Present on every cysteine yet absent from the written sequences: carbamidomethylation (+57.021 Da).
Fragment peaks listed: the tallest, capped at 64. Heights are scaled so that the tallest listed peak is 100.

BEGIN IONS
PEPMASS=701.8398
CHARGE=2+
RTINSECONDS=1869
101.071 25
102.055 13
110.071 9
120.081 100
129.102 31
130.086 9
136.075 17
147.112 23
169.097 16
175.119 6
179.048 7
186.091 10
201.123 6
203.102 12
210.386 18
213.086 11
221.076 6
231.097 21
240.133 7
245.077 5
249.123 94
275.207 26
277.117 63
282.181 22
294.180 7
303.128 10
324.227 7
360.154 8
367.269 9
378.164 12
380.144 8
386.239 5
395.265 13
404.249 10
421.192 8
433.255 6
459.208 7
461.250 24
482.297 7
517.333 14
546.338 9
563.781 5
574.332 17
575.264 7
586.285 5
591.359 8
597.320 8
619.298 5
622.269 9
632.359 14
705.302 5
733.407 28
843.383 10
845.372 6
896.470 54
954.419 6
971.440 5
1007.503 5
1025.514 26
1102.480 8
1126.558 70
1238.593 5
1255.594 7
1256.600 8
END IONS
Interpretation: FETEYTDLEKK
Confidence in the match: firm
Competing matches: none close
Modifications: none | Calculated mass: 1401.6664 Da | Error: -0.9 ppm | Bonds covered: 10 of 10 | Measured neutral mass: 1401.665 Da | Residues the ladder does not order: none
Peak annotations: 120.081 Imm-F, 249.123 a2, 1126.558 y9, 277.117 b2, 896.470 y7, 129.102 y1-H2O, 733.407 y6, 275.207 y2, 1025.514 y8, 147.112 y1, 231.097 int. ET, 136.075 Imm-Y, 517.333 y4, 632.359 y5, 102.055 Imm-E, 378.164 b3, 203.102 int. ET-CO, 213.086 int. ET-H2O, 404.249 y3, 130.086 y1-NH3, 380.144 int. YTD, 360.154 b3-H2O, 1256.600 y10+i, 1255.594 y10, 459.208 int. TDLE, 619.298 y10-H2O²⁺, 386.239 y3-H2O, 1007.503 y8-H2O, 563.781 y9²⁺

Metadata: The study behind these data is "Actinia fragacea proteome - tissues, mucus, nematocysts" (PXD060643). The sample comes from Actinia fragacea. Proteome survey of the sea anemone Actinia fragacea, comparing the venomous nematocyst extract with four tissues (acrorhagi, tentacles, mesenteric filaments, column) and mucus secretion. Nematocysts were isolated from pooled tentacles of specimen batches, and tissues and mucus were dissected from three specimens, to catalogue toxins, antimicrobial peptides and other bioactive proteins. Experimental condition: material: nematocysts; extract: SDT buffer protein extract, trypsin digest. The protein sample was treated with trypsin for digestion. The peptides were measured on Q Exactive HF.